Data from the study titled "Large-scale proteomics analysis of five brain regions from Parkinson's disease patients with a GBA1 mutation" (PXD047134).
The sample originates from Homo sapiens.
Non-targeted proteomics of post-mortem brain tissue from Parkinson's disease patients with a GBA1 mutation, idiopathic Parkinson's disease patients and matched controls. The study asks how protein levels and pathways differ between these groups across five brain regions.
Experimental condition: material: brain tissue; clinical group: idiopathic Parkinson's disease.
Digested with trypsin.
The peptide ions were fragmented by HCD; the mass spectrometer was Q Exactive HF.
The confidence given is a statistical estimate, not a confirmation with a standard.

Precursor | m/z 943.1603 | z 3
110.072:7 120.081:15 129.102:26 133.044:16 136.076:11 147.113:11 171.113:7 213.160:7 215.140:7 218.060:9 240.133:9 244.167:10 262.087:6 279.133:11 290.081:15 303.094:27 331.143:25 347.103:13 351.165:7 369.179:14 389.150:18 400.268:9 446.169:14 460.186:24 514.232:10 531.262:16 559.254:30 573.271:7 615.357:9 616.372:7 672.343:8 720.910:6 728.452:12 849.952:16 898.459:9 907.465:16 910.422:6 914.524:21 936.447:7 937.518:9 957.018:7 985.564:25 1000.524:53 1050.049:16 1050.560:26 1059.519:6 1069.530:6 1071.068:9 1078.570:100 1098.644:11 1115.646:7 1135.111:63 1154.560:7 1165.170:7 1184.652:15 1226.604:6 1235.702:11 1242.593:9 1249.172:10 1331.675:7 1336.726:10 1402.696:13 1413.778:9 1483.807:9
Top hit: LGC[+57.0215]EVLGVSVDSQFTHLAWINTPRK, probability 99%
PTMs: carbamidomethylation on C3
Formula: C126H199N35O37S
Monoisotopic mass: 2826.4487 Da
Mass error: +3.7 ppm
Bonds covered: 19 of 24
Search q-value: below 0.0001
From protein: Peroxiredoxin-2 (PRDX2, P32119)
Residues: 68-92
Precursor neutral mass: 2826.459 Da
Order not shown by the fragments: L1-G2, S12-Q13, F14-T15, N21-T22, P23-R24
Annotation:
* 147.113 = y1
* 400.268 = y3
* 615.357 = y5
* 728.452 = y6
* 914.524 = y7
* 985.564 = y8
* 1098.644 = y9
* 1235.702 = y10
* 1483.807 = y12
* 849.952 = y14++
* 907.465 = y15++
* 957.018 = y16++
* 1000.524 = y17++
* 1050.049 = y18++
* 1078.570 = y19++
* 1135.111 = y20++
* 1184.652 = y21++
* 1249.172 = y22++
* 171.113 = b2
* 331.143 = b3
* 460.186 = b4
* 559.254 = b5
* 672.343 = b6
* 129.102 = y1-H2O
* 898.459 = y15-H2O++
* 531.262 = a5
* 213.160 = VL internal
* 218.060 = GC[+57.0215] internal
* 262.087 = C[+57.0215]E-CO internal
* 290.081 = C[+57.0215]E internal
* 347.103 = GC[+57.0215]E internal
* 389.150 = C[+57.0215]EV internal
* 446.169 = GC[+57.0215]EV internal
* 110.072 = imm H
* 120.081 = imm F
* 133.044 = imm C(cam)
* 1050.560 = y18++ iso1